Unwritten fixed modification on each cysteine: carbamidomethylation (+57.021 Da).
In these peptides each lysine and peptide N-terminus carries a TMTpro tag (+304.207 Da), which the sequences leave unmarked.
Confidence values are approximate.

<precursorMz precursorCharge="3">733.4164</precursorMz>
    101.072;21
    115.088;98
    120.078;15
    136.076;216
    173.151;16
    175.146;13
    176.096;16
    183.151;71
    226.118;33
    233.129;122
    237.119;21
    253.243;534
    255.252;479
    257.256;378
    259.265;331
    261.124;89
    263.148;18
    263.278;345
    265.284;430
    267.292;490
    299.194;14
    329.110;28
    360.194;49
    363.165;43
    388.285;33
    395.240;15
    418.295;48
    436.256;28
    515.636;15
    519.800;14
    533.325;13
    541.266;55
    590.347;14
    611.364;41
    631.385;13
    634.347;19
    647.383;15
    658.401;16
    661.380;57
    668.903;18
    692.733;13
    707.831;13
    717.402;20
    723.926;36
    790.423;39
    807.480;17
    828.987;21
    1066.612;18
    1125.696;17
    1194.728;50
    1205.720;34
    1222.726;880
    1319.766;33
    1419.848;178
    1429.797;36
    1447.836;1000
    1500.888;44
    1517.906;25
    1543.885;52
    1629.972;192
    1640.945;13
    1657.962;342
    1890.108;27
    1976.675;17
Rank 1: IDQEKPQPIPYVY
Posterior probability: 0.99
Modifications: only the fixed ones | Formula: C91[13C]14H162N18[15N]4O28 | Calculated monoisotopic mass: 2197.2280 Da | Precursor mass error: -0.3 ppm | Matched intensity: 43% | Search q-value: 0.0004 | Measured neutral mass: 2197.227 Da | Peptide ends: one end was not made by the enzyme | Residues the ladder does not order: P8-I9, P10-Y13
Assignments:
541.266,y4
418.295,b1 +I
533.325,b2 +D
661.380,b3 +Q
790.423,b4 +E
1222.726,b5 +K
1319.766,b6 +P
1447.836,b7 +Q
1657.962,b9 +PI
1205.720,b5-NH3
1640.945,b9-NH3
1194.728,a5
1419.848,a7
1629.972,a9
436.256,int PQPI
101.072,imm Q
136.076,imm Y

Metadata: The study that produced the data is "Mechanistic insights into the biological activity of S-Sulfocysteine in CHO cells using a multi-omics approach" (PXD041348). Derived from Cricetulus griseus. Recorded for this sample: run type: fraction series; strain: CHO-K1 GS; material: cells; extract: tryptic peptides, high pH reversed-phase fraction; fraction: fraction 3. The protease here was trypsin. Instrument used: timsTOF Pro.